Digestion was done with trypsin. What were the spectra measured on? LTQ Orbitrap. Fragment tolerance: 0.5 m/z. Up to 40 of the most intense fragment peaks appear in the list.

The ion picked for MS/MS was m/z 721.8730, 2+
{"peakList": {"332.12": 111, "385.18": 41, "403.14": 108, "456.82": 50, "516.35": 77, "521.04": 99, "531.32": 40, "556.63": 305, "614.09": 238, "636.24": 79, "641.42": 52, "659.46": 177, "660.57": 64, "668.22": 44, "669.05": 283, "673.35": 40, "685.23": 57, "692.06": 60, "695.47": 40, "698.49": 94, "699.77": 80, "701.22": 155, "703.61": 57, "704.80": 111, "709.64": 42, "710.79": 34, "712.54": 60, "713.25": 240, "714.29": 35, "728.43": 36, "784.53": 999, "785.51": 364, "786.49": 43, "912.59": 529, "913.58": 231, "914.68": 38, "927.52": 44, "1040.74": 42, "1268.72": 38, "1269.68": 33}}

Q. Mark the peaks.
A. [(516.35, "y4"), (784.53, "y7"), (912.59, "y8"), (456.82, "y8(2+)"), (1040.74, "y9"), (521.04, "y9(2+)"), (556.63, "y10(2+)"), (614.09, "y11(2+)"), (332.12, "b3"), (403.14, "b4"), (531.32, "b5"), (659.46, "b6"), (927.52, "b9"), (1268.72, "b12"), (385.18, "b4-18"), (641.42, "b6-18"), (698.49, "b7-18"), (713.25, "p-18(2+)"), (660.57, "b6+i"), (785.51, "y7+i"), (913.58, "y8+i"), (1269.68, "b12+i")]

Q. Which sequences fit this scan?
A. SEDAKKGPNPLMR [firm]

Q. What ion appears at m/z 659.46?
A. The ion observed at m/z 659.46 is b6. It represents the first 6 residues (SEDAKK), charge 1+.